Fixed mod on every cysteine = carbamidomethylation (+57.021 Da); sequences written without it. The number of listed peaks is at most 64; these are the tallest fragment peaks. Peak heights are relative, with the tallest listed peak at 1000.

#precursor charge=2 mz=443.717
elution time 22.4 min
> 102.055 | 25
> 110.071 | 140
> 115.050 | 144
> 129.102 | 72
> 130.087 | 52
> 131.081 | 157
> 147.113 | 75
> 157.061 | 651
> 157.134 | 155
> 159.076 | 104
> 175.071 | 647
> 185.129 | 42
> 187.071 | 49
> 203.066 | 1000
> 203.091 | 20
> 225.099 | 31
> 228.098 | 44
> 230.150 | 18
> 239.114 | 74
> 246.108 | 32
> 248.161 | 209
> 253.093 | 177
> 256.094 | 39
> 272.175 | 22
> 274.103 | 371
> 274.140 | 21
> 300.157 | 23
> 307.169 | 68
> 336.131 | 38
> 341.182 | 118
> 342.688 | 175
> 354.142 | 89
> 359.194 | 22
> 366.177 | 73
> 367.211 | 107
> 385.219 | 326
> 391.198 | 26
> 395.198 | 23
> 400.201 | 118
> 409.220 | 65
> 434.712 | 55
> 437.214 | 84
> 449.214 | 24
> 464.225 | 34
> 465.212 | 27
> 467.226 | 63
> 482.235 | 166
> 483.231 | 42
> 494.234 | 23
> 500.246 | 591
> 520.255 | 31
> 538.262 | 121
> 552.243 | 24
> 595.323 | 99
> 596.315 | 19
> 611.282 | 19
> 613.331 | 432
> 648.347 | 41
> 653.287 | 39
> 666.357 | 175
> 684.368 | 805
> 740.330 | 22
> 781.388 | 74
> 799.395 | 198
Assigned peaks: 203.066 = b2+; 684.368 = y6+; 175.071 = a2+; 500.246 = y4+; 613.331 = y5+; 274.103 = b3+; 385.219 = y3+; 248.161 = y2+; 799.395 = y7+; 253.093 = DH internal; 342.688 = y6++; 666.357 = y6-H2O+; 482.235 = y4-H2O+; 157.134 = AI-CO internal; 110.071 = immonium H; 400.201 = y7++; 367.211 = y3-H2O+; 159.076 = DA-CO internal; 595.323 = y5-H2O+; 354.142 = DHT internal; 437.214 = AIDH internal; 147.113 = y1+; 781.388 = y7-H2O+; 239.114 = HT internal; 366.177 = IDH internal; 129.102 = y1-H2O+; 307.169 = y5++; 467.226 = IDHT internal; 434.712 = precursor-H2O++; 130.087 = y1-NH3+; 187.071 = DA internal; 185.129 = AI internal; 256.094 = b3-H2O+; 336.131 = DHT-H2O internal; 246.108 = a3+; 225.099 = DH-CO internal; 391.198 = y7-H2O++; 300.157 = DAI internal; 230.150 = y2-H2O+
Rank 1: SDAIDHTK, 0.99
Elemental formula: C36H59N11O15
Calculated monoisotopic mass: 885.4192 Da
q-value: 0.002
Protein's organism: Ramazzottius varieornatus
Neutral mass: 885.419 Da
Specificity: one end was not made by the enzyme

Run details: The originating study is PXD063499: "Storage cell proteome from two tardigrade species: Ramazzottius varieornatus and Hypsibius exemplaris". Organisms in this study: Ramazzottius varieornatus and Hypsibius exemplaris. Two tardigrade species with different desiccation tolerance were compared by proteomics of their isolated storage cells, aiming to identify protein differences that could explain the tolerance disparity. Storage cells were isolated from starved adult animals of each species. Protease for the digest: trypsin. The measurements used Orbitrap Exploris 480 as the mass spectrometer and HCD for fragmentation.